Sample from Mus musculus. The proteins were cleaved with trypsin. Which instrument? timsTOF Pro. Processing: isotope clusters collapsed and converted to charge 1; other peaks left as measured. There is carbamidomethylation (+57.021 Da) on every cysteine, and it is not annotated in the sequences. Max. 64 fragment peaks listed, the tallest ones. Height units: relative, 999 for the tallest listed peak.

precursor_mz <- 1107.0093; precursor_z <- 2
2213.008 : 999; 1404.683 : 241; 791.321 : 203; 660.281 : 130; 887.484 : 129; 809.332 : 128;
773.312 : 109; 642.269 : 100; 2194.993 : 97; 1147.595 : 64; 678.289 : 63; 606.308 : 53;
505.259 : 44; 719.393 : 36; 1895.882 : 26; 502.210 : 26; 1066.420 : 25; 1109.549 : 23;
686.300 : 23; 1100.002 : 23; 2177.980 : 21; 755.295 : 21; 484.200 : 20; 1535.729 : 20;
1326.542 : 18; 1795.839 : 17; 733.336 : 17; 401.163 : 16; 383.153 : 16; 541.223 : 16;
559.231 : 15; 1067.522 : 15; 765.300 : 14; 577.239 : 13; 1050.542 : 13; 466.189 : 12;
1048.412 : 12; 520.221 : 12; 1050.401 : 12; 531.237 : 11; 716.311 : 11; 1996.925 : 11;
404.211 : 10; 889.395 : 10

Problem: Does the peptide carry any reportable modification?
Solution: No reportable modification.

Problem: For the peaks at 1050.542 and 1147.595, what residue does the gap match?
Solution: Observed difference: 97.053. Matching residue: proline (P). Residue mass: 97.053.

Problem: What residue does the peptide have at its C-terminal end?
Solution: Lysine, symbol K.

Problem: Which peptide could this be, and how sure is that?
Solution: ESTTTGTMPCPYPALTTEQK
Posterior probability: 0.99
Close rivals: none found

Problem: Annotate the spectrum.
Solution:
ion	m/z
b4-H2O	401.16
y3	404.21
b5-H2O	502.21
y4	505.26
b5	520.22
b6-H2O	559.23
b6	577.24
y5	606.31
b7-H2O	660.28
b7	678.29
y6	719.39
b8-H2O	791.32
b8	809.33
y8	887.48
y16-NH3++	889.40
b10-H2O	1048.41
y9	1050.54
b10	1066.42
y10	1147.60
b12	1326.54
y12	1404.68
y13	1535.73
y17	1895.88
y18	1996.93
parent	2213.01